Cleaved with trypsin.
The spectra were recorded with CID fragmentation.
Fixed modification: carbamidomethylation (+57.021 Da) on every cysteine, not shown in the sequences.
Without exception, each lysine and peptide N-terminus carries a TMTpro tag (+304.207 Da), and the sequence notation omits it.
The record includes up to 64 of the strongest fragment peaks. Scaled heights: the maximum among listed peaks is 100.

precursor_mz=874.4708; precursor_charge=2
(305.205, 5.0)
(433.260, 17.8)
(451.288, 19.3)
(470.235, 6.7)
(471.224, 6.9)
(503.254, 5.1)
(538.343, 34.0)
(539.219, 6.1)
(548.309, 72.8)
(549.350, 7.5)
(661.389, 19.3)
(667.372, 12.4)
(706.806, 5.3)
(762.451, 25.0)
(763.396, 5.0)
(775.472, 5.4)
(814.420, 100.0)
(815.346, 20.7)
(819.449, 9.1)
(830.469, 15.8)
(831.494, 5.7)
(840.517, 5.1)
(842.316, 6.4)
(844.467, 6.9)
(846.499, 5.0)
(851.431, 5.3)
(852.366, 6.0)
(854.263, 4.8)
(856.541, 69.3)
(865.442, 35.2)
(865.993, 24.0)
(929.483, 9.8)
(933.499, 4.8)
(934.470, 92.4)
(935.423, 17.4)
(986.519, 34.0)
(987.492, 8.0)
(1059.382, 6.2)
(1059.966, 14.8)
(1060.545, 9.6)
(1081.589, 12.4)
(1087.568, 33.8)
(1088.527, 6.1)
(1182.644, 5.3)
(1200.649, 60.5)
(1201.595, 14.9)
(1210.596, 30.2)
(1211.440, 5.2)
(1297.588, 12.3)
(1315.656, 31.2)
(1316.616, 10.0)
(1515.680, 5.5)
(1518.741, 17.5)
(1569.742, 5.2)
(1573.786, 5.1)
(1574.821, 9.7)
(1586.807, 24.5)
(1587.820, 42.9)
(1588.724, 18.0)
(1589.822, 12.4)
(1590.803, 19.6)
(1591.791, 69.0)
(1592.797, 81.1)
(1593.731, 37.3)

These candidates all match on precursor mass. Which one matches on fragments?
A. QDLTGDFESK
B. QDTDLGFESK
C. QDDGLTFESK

Answer A: QDLTGDFESK. Looking at matched b and y ions, we get 16 for A, 10 for B and 10 for C.

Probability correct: 99%
Fragment annotation:
538.343 y2
667.372 y3
929.483 y5
986.519 y6
1087.568 y7
1200.649 y8
1315.656 y9
433.260 b1
548.309 b2
661.389 b3
762.451 b4
819.449 b5
934.470 b6
1081.589 b7
1210.596 b8
1297.588 b9
1182.644 y8-H2O
865.442 prec-H2O++